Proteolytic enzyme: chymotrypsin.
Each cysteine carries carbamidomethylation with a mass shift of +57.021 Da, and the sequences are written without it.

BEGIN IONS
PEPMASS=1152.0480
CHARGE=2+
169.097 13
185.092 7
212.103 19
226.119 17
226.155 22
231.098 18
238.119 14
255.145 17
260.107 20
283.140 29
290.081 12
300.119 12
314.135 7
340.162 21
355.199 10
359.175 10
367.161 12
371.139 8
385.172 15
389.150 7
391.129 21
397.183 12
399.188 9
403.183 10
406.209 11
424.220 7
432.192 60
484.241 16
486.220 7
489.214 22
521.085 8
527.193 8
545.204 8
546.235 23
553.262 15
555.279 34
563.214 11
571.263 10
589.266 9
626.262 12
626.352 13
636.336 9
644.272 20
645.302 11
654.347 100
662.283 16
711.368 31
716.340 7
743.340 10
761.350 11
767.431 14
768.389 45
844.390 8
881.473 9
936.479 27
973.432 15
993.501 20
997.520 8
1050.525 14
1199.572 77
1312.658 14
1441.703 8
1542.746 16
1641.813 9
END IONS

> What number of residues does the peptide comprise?
23 residues.

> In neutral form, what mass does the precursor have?
Taking the proton mass 1.00728 off the m/z and then multiplying by 2 gives 2302.081 Da.

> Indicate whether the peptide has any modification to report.
None to report.

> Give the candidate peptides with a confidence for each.
ATTECVVTEIPKEEAVGGPAGGM, very high

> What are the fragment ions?
int. GGP (212.10) | int. GPA (226.12) | int. GGPA (283.14) | int. PKE (355.20) | int. CVV (359.18) | int. ECV-18 (371.14) | b(4)-18 (385.17) | int. ECV (389.15) | int. TEC (391.13) | b(4) (403.18) | y(5) (432.19) | int. PKEE (484.24) | y(6) (489.21) | b(5)-18 (545.20) | y(7) (546.24) | int. PKEEA (555.28) | b(5) (563.21) | b(6)-18 (644.27) | y(8) (645.30) | int. PKEEAV (654.35) | b(6) (662.28) | y(9) (716.34) | b(7)-18 (743.34) | b(7) (761.35) | b(8)-18 (844.39) | b(9)-18 (973.43) | y(13) (1199.57) | y(14) (1312.66) | y(15) (1441.70) | y(16) (1542.75) | y(17) (1641.81)

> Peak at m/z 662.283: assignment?
The m/z 662.283 peak is b(6), meaning the first 6 residues (ATTECV), charge 1+.